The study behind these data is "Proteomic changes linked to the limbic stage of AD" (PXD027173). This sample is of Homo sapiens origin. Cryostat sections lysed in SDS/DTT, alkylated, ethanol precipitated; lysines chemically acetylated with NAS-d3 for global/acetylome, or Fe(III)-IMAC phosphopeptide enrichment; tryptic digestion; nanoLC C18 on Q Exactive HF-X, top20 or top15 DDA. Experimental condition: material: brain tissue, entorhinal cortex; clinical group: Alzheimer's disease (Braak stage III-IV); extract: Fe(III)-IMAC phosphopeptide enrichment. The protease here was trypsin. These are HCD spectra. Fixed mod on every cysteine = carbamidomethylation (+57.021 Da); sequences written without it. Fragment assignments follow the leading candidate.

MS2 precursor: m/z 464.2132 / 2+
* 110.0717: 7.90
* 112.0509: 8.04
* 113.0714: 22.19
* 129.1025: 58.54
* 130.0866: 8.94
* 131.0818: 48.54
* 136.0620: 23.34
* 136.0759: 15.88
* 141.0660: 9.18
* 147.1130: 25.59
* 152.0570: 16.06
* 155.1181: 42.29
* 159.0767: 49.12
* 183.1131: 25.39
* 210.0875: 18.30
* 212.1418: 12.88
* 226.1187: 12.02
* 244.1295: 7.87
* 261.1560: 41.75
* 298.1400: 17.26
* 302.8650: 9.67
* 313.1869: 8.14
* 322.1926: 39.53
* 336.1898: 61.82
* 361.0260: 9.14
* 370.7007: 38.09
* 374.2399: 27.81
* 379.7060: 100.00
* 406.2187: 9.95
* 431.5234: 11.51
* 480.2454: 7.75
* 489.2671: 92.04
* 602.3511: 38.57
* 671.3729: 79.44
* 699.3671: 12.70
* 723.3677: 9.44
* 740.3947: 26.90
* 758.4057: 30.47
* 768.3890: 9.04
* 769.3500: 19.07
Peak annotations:
mz,ion
129.1025,y1-H2O
130.0866,y1-NH3
131.0818,a2
141.0660,b2-H2O
147.1130,y1
159.0767,b2
244.1295,y2-NH3
261.1560,y2
336.1898,y6-H3PO4++
374.2399,y3
379.7060,y7-H3PO4++
489.2671,y4
602.3511,y5
671.3729,y6-H3PO4
758.4057,y7-H3PO4
769.3500,y6
Possible peptides:
* ASS[+79.9663]LDLNK	firm
Chemical formula: C35H63N10O17P; Mass error: +0.9 ppm; Intensity explained: 63%; Protein's organism: Homo sapiens; Observed mass: 926.412 Da; Order not shown by the fragments: A1-S2